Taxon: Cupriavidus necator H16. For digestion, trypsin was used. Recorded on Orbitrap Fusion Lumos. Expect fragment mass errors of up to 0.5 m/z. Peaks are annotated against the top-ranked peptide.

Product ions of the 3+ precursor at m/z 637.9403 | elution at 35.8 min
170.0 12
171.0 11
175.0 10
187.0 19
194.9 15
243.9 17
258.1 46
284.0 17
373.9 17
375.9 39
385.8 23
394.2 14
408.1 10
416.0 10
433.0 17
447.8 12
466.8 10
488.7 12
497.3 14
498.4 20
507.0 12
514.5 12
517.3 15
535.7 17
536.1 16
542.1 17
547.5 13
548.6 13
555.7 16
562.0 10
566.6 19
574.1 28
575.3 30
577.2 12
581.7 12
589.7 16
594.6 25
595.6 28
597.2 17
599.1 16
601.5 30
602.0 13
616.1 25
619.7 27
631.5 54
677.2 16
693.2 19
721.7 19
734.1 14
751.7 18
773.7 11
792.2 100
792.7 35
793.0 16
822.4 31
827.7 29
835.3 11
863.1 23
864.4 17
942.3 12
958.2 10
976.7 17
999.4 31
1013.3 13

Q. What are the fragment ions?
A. 175.0 = y_1, 187.0 = b_2, 258.1 = b_3, 408.1 = b_5-H2O, 535.7 = y_12^2, 589.7 = b_13^2, 677.2 = y_7, 693.2 = y_15^2, 734.1 = y_8, 792.2 = y_17^2, 827.7 = y_18^2, 942.3 = y_10, 999.4 = y_11

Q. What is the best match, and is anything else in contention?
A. DAAAPTEADAGHAGGSDDAGR (prob. 99%)

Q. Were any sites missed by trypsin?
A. None were missed.

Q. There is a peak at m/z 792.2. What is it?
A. What appears at m/z 792.2 is y_17^2, namely the last 17 residues (PTEADAGHAGGSDDAGR), charge 2+.

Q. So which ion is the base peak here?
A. The peak at m/z 792.2 belongs to y_17^2, i.e. the last 17 residues (PTEADAGHAGGSDDAGR), charge 2+.